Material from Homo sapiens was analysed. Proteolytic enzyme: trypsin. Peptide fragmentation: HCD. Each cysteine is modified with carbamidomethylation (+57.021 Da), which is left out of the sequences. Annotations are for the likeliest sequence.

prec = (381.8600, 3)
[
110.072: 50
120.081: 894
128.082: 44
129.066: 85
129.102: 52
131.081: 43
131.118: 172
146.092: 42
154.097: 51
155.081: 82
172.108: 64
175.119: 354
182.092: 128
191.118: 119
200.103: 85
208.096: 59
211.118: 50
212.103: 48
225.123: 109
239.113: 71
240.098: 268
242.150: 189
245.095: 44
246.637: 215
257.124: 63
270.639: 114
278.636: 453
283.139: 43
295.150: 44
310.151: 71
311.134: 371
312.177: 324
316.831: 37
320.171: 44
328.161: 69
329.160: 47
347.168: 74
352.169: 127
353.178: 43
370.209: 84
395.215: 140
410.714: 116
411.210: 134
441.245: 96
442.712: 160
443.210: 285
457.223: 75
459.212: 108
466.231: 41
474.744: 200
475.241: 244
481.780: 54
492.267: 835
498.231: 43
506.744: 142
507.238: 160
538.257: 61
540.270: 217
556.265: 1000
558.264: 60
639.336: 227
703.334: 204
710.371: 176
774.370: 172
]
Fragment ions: 175.119: y1 +R, 312.177: y2 +H, 459.212: y3 +M[Oxidation], 556.265: y4 +P, 278.636: y4^2+, 703.334: y5 +F, 352.169: y5^2+, 774.370: y6 +A, 242.150: b2 +IQ, 370.209: b3 +Q, 441.245: b4 +A, 295.150: y2-17, 395.215: y3-64, 492.267: y4-64, 538.257: y4-18, 246.637: y4-64^2+, 639.336: y5-64, 320.171: y5-64^2+, 710.371: y6-64, 507.238: y8-17^2+, 225.123: b2-17, 353.178: b3-17, 172.108: int(QA-28), 200.103: int(QA), 245.095: int(PM[Oxidation]), 257.124: int(QQ), 328.161: int(QQA), 347.168: int(QAF), 110.072: immonium H, 120.081: immonium F
Top hit: IQQAFPM[Oxidation]HR [confident, 99%]
Precursor error: -6.4 ppm; Intensity explained: 63%; Backbone bonds with an ion: 7 of 8; Protein's organism: Homo sapiens; Observed mass: 1142.558 Da; Stretches of unproven order: I1-Q2